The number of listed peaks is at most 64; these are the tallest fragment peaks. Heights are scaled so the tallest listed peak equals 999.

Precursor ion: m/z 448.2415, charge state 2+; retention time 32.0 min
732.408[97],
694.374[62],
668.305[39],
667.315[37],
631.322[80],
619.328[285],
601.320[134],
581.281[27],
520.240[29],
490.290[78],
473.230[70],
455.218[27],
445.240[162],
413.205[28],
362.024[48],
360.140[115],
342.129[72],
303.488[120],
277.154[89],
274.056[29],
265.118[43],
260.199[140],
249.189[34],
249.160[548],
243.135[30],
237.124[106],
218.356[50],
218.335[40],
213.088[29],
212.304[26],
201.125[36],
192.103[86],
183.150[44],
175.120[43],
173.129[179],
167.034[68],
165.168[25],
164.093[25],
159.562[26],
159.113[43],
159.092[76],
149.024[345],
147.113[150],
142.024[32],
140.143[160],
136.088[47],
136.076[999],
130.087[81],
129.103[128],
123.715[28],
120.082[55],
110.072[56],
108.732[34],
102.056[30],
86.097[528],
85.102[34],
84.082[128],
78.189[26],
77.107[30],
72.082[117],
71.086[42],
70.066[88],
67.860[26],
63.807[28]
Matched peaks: 136.08 immonium Y; 249.16 a2; 86.10 immonium L/I; 619.33 y5; 147.11 y1; 260.20 y2; 601.32 y5-H2O; 84.08 immonium K-NH3; 129.10 y1-H2O; 360.14 int(ETE); 732.41 y6; 277.15 b2; 130.09 y1-NH3; 490.29 y4; 342.13 int(ETE-H2O); 102.06 immonium E; 243.14 int(IE)
ID: YIETEIK
Reliability: 0.98
Alternative assignments: -
Mods: none | Calculated mass: 894.4698 Da | Precursor error: -1.6 ppm | Share of listed intensity explained: 56% | Bonds covered: 5 of 6 | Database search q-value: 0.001 | Protein: V-type proton ATPase subunit a (Vha100-2, Q9VE75) | Location: 67-73 | Residues the ladder does not order: T4-E5

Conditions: The sample derives from Drosophila melanogaster. Sample details: material: cultured cells; medium: Schneider's Drosophila medium; time: 48 h. Proteolysis was carried out with trypsin. MS/MS on Q Exactive HF, fragmentation by HCD.